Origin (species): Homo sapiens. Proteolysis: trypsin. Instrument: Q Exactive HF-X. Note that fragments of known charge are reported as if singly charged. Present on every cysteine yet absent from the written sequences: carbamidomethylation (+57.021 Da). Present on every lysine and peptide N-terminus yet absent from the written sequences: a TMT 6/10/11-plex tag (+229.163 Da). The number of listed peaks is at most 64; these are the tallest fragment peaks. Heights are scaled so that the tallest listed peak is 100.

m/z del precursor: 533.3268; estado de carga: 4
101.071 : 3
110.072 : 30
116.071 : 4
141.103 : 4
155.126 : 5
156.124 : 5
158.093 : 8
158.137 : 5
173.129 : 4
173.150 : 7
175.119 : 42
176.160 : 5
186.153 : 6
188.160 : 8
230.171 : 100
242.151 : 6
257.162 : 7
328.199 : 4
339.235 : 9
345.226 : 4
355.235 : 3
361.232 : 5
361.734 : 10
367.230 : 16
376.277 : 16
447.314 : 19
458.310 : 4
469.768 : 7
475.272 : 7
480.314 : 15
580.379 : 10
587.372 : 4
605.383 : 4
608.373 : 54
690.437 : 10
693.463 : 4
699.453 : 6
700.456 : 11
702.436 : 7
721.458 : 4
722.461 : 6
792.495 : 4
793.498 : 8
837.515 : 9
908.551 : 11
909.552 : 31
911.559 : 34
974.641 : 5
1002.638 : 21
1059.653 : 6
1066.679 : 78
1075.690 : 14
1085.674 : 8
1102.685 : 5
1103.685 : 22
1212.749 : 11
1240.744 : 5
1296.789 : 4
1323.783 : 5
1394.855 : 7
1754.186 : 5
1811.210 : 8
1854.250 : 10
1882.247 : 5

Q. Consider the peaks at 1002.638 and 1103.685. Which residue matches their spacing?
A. The spacing of 101.047 matches threonine (T), whose residue mass is 101.048.

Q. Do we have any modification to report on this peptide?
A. No, there is none to report.

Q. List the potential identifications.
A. TSGLGKTHTVGSVAK
Chance of being right: 0.99

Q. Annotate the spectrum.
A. 110.072 [imm H], 230.171 [tag ion], 376.277 [y(1)], 447.314 [y(2)], 475.272 [b(3)], 690.437 [y(5)], 974.641 [a(6)], 1002.638 [b(6)], 1075.690 [a(7)], 1085.674 [b(7)-H2O], 1103.685 [b(7)], 1212.749 [a(8)], 1240.744 [b(8)], 1323.783 [b(9)-H2O]

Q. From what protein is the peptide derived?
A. Villin-1 (VIL1, P09327), residues 355 to 369.

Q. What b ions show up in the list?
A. b3, b6, b7 and b8.

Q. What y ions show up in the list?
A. y1, y2 and y5.